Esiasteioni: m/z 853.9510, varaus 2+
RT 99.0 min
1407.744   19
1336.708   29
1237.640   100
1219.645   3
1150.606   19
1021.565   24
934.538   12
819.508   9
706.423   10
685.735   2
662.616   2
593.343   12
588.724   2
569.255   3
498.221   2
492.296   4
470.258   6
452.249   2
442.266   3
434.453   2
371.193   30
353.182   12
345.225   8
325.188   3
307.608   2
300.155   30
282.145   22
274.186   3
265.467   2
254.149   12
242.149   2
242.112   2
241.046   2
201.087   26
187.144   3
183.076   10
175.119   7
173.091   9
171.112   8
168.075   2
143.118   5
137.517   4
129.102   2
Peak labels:
y11	1237.640
b3	300.155
b4	371.193
y12	1336.708
b2	201.087
y9	1021.565
b3-H2O	282.145
y10	1150.606
y13	1407.744
y8	934.538
b4-H2O	353.182
y5	593.343
y6	706.423
b2-H2O	183.076
y7	819.508
a2	173.091
y3	345.225
internal-AV	171.112
y1	175.119
b5	470.258
internal-AV-CO	143.118
y4	492.296
a5	442.266
y2	274.186
b5-H2O	452.249
internal-AVA	242.149
Match: EAVAVSESDILTFAVR
Certainty: 99%
Mods: none
Monoisotopic mass: 1705.8887 Da
Backbone bonds with an ion: 14 of 15
Organism: Bacillus subtilis
Precursor neutral mass: 1705.887 Da

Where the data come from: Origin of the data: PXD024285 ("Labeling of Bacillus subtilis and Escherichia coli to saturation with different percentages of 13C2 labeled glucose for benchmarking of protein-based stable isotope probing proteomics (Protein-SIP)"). Organisms in this study: Escherichia coli and Bacillus subtilis subsp. subtilis 6051-HGW. Sample conditions: strain: ATCC 6051; material: cells; medium: Bacillus minimal medium with glucose; treatment: glucose-2-13C labeling; dose: 0% 13C2 glucose (natural abundance). Proteins were subjected to digestion with trypsin. Run on Q Exactive Plus, fragmented with HCD.